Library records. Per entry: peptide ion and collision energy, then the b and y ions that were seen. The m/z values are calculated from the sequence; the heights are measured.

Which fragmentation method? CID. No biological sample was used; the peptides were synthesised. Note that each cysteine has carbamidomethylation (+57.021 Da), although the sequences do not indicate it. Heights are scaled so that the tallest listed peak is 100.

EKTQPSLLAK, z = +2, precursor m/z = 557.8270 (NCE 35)
218.150: 6 = y2, 258.145: 12 = b2, 484.774: 6 = b9(2+), 487.251: 6 = b4, 493.306: 25 = y9(2+), 531.350: 19 = y5, 628.403: 100 = y6, 756.461: 19 = y7
857.509: 62 = y8, 968.541: 12 = b9

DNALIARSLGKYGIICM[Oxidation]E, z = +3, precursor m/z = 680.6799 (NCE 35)
230.077: 13 = b2, 295.096: 14 = y2, 301.114: 19 = b3, 377.714: 2 = b7(2+), 414.198: 12 = b4, 421.230: 3 = b8(2+), 455.126: 46 = y3, 477.772: 5 = b9(2+)
506.283: 4 = b10(2+), 515.241: 7 = y8(2+), 527.282: 10 = b5, 543.752: 7 = y9(2+), 568.211: 31 = y4, 570.330: 9 = b11(2+), 598.320: 10 = b6, 600.294: 3 = y10(2+)
643.810: 9 = y11(2+), 651.862: 8 = b12(2+), 721.860: 4 = y12(2+), 736.915: 46 = b14(2+), 738.316: 10 = y6, 754.421: 5 = b7, 757.379: 57 = y13(2+), 793.457: 96 = b15(2+)
813.921: 100 = y14(2+), 841.453: 7 = b8, 870.463: 58 = y15(2+), 873.472: 47 = b16(2+), 901.379: 12 = y7, 905.981: 50 = y16(2+), 946.990: 30 = b17(2+), 954.537: 27 = b9
963.003: 2 = y17(2+), 1011.558: 17 = b10, 1029.474: 4 = y8, 1086.496: 17 = y9

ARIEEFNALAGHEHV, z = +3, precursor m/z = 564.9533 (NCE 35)
228.146: 2 = b2, 255.145: 6 = y2, 261.127: 3 = y4(2+), 289.638: 5 = y5(2+), 325.156: 13 = y6(2+), 341.230: 1 = b3, 373.695: 11 = b6(2+), 381.698: 15 = y7(2+)
384.188: 6 = y3, 417.217: 8 = y8(2+), 430.717: 19 = b7(2+), 466.235: 67 = b8(2+), 470.272: 8 = b4, 474.238: 5 = y9(2+), 521.247: 12 = y4, 522.777: 13 = b9(2+)
547.773: 24 = y10(2+), 578.268: 45 = y5, 586.807: 1 = b11(2+), 599.315: 19 = b5, 612.294: 2 = y11(2+), 649.305: 100 = y6, 655.336: 8 = b12(2+), 719.857: 7 = b13(2+)
733.357: 2 = y13(2+), 746.383: 12 = b6, 762.389: 31 = y7, 788.387: 46 = b14(2+), 811.408: 2 = y14(2+), 833.426: 10 = y8, 860.426: 18 = b7, 931.463: 55 = b8
947.469: 2 = y9, 1044.547: 7 = b9, 1115.584: 2 = b10, 1172.606: 1 = b11

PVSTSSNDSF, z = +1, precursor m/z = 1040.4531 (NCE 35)
385.208: 3 = b4, 472.240: 11 = b5, 482.188: 3 = y4, 559.272: 3 = b6, 569.220: 5 = y5, 656.252: 19 = y6, 673.315: 9 = b7, 757.300: 17 = y7
788.342: 100 = b8, 844.332: 43 = y8, 875.374: 28 = b9, 943.400: 3 = y9

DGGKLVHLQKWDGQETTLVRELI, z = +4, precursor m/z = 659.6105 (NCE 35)
354.195: 3 = b7(2+), 410.737: 2 = b8(2+), 422.269: 1 = y7(2+), 459.914: 2 = b12(3+), 472.792: 2 = y8(2+), 474.767: 1 = b9(2+), 521.607: 2 = b14(3+), 530.330: 15 = y4
537.314: 2 = y9(2+), 538.814: 2 = b10(2+), 570.325: 6 = b6, 601.343: 2 = y10(2+), 605.992: 3 = y15(3+), 629.398: 45 = y5, 631.854: 10 = b11(2+), 631.987: 23 = b17(3+)
643.686: 3 = y16(3+), 669.681: 21 = b18(3+), 687.367: 2 = y12(2+), 689.367: 6 = b12(2+), 702.704: 3 = b19(3+), 707.383: 6 = b7, 722.395: 1 = y18(3+), 742.482: 29 = y6
754.738: 14 = b20(3+), 760.090: 6 = y19(3+), 780.407: 2 = y13(2+), 781.907: 14 = b14(2+), 797.752: 100 = b21(3+), 802.788: 2 = y20(3+), 820.468: 5 = b8, 821.795: 2 = y21(3+)
843.530: 29 = y7, 844.454: 14 = y14(2+), 846.429: 14 = b15(2+), 896.952: 12 = b16(2+), 908.484: 6 = y15(2+), 944.578: 13 = y8, 947.476: 9 = b17(2+), 948.526: 6 = b9
1004.018: 2 = b18(2+), 1073.620: 3 = y9

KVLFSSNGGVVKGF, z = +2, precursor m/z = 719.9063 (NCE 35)
228.171: 6 = b2, 341.255: 5 = b3, 351.203: 25 = y3, 450.271: 12 = y4, 488.323: 10 = b4, 495.274: 1 = b10(2+), 549.340: 4 = y5, 575.355: 5 = b5
606.361: 4 = y6, 608.856: 5 = b12(2+), 637.367: 41 = b13(2+), 655.859: 2 = y13(2+), 662.387: 3 = b6, 663.382: 6 = y7, 776.430: 4 = b7, 777.425: 6 = y8
833.452: 3 = b8, 864.457: 11 = y9, 890.473: 7 = b9, 951.489: 28 = y10, 989.541: 46 = b10, 1088.610: 100 = b11, 1098.558: 26 = y11, 1211.642: 32 = y12
1216.705: 4 = b12, 1310.710: 16 = y13

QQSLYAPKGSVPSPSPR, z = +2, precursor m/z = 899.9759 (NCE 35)
413.725: 2 = y8(2+), 456.257: 6 = y4, 457.241: 3 = b4, 543.289: 2 = y5, 554.809: 4 = y11(2+), 590.328: 6 = y12(2+), 620.304: 3 = b5, 640.341: 36 = y6
671.859: 3 = y13(2+), 691.341: 4 = b6, 728.401: 3 = y14(2+), 739.410: 6 = y7, 771.917: 16 = y15(2+), 826.442: 4 = y8, 835.947: 3 = y16(2+), 883.463: 29 = y9
1011.558: 2 = y10, 1060.542: 1 = b10, 1108.611: 100 = y11, 1159.611: 8 = b11, 1179.648: 34 = y12, 1342.711: 20 = y13, 1343.695: 11 = b13, 1455.795: 3 = y14
1542.828: 7 = y15

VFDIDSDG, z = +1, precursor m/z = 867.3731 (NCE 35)
362.171: 18 = b3, 393.125: 4 = y4, 475.255: 18 = b4, 506.209: 8 = y5, 590.282: 34 = b5, 621.236: 14 = y6, 677.314: 32 = b6, 768.305: 6 = y7
792.341: 100 = b7